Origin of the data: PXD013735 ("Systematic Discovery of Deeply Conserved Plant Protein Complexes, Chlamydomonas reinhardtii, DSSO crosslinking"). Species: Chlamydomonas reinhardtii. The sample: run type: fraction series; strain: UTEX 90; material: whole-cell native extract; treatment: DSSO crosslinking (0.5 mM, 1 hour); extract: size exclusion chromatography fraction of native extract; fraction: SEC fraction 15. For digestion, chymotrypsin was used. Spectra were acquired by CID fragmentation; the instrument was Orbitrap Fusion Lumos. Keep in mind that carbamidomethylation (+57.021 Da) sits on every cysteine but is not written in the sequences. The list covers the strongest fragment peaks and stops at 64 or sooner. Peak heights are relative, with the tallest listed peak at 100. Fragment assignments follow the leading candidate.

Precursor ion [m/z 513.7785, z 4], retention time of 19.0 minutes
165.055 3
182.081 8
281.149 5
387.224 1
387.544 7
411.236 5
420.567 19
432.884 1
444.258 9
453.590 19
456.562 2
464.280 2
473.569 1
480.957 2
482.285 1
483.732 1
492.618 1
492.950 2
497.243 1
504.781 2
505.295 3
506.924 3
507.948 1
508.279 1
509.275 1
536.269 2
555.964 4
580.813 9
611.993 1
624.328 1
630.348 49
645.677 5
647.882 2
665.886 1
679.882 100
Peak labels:
387.224,y4
432.884,b15+++
456.562,b16+++
482.285,y11-H2O++
509.275,precursor-H2O++++
536.269,b12++
555.964,b19+++
611.993,b21+++
645.677,b22+++
Hits: {"RRTPSGGSGSGAPGAAAKVPATV": 0.45, "something unlisted": 0.55}